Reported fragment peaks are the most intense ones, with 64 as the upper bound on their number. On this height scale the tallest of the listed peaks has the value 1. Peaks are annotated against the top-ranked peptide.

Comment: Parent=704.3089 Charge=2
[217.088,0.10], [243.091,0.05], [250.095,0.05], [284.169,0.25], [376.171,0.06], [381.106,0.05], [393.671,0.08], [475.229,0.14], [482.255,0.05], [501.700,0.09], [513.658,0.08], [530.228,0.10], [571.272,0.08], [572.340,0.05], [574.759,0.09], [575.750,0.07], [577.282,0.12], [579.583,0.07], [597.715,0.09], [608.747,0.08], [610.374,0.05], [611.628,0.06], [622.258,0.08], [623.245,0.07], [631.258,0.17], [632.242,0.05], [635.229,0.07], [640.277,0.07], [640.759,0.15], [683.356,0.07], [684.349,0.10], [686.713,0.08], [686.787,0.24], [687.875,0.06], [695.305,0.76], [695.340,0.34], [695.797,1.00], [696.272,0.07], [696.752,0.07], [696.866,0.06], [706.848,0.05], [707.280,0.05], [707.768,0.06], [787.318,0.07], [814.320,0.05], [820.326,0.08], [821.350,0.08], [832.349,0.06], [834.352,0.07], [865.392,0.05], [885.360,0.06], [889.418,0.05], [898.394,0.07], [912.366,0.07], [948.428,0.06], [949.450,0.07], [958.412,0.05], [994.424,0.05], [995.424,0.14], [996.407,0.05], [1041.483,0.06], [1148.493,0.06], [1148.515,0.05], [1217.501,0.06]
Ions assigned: 284.169 [y(2)], 530.228 [y(8)-H2O(2+)], 574.759 [y(9)(2+)], 622.258 [b(10)-H2O(2+)], 631.258 [b(10)(2+)], 640.277 [y(10)(2+)], 695.305 [parent-H2O(2+)], 695.797 [parent-NH3(2+)], 814.320 [b(7)-H2O], 820.326 [y(6)], 832.349 [b(7)], 948.428 [y(7)], 995.424 [b(8)], 1148.515 [y(9)]
Top candidate: QMAEKDEYEHK
Estimated probability: 99%
Elemental formula: C59H90N16O22S; Bonds covered: 8 of 10; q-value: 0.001; Observed mass: 1406.603 Da; Cleavage: one end was not made by the enzyme; Residues the ladder does not order: A3-E4, D6-E7

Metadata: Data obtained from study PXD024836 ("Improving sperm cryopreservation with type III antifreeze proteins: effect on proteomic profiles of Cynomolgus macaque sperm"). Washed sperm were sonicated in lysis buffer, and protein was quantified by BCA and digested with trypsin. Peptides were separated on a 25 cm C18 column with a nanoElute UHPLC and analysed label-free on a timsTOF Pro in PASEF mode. For digestion, trypsin was used. The instrument used was timsTOF Pro.